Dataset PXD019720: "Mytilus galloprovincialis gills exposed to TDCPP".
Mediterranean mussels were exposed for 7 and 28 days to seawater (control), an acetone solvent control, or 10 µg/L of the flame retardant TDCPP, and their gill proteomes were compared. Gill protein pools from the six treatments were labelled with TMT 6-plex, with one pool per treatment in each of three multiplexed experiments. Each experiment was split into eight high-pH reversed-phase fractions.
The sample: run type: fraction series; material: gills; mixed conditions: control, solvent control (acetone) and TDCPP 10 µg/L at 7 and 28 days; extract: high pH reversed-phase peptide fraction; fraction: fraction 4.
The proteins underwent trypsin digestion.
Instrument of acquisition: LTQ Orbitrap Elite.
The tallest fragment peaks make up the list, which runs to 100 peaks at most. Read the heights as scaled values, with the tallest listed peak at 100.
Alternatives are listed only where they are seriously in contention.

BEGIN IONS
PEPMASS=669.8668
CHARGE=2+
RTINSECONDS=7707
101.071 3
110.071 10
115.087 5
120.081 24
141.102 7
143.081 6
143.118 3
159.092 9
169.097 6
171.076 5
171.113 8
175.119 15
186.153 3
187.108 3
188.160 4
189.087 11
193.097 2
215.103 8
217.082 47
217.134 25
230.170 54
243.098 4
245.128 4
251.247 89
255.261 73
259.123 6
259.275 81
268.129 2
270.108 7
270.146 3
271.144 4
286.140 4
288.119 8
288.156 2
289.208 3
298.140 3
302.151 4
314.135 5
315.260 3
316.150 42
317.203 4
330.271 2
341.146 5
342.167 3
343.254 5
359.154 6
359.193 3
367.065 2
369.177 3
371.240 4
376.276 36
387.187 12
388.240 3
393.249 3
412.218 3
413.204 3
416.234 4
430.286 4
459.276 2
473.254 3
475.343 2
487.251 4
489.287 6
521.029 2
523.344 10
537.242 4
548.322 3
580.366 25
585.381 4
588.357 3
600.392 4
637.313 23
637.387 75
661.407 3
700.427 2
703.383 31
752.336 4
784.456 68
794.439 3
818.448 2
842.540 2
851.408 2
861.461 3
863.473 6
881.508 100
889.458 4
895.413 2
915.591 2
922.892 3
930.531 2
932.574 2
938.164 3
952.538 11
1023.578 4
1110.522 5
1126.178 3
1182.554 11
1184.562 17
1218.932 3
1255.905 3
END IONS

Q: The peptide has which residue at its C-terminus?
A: Lysine, symbol K.

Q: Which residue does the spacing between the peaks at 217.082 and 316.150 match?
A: A difference of 99.068 is observed; it matches valine (V), residue mass 99.068.

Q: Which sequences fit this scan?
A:
1. TDVAAPFGGFK(tmt): 0.99

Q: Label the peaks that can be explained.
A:
y1	376.28
y2	523.34
y3	580.37
y4	637.39
y5	784.46
y6	881.51
y7	952.54
y8	1023.58
b2	217.08
b3	316.15
b4	387.19
b3-H2O	298.14
b4-H2O	369.18
a2	189.09
a3	288.16
a4	359.19
internal-AA-CO	115.09
internal-AP-CO	141.10
internal-AA	143.08
internal-VA-CO	143.12
internal-AP	169.10
internal-VA	171.11
internal-DV-CO	187.11
internal-DV	215.10
internal-PF-CO	217.13
internal-PF	245.13
internal-DVA	286.14
internal-PFG	302.15
F immonium	120.08
whole tag	230.17